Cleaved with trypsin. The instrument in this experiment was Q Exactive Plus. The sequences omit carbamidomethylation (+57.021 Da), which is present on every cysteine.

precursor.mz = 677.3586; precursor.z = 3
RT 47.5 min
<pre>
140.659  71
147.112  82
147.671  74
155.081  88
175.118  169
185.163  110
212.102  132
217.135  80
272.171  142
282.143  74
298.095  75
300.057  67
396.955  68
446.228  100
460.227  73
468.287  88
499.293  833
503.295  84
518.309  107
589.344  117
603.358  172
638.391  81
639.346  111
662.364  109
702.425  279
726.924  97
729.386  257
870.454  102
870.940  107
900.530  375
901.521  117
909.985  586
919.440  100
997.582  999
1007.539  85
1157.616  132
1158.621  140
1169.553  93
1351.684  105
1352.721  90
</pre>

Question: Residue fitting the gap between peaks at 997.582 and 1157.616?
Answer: The distance between the peaks is 160.034, which fits the residue mass of cysteine (C) with carbamidomethylation, 160.031.

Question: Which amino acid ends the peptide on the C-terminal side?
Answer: Arginine, symbol R.

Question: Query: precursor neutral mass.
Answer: Subtract 1.00728 from the m/z and multiply the result by 3: 2029.054 Da.

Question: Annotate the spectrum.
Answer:
175.118 → y(1) +R
272.171 → y(2) +P
518.309 → y(4) +FV
589.344 → y(5) +A
702.425 → y(6) +L
900.530 → y(8) +PT
997.582 → y(9) +P
499.293 → y(9)^2+
1157.616 → y(10) +C
1351.684 → y(12) +GH
909.985 → y(17)^2+
639.346 → y(18)^3+ +P
212.102 → b(3) +GGP
870.940 → b(18)-H2O^2+
155.081 → int(GP)
282.143 → int(PPS)
298.095 → int(HC)
1158.621 → y(10) M+1

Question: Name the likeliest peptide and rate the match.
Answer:
- GGPPSGLLGHCPPTLAFVPR	0.99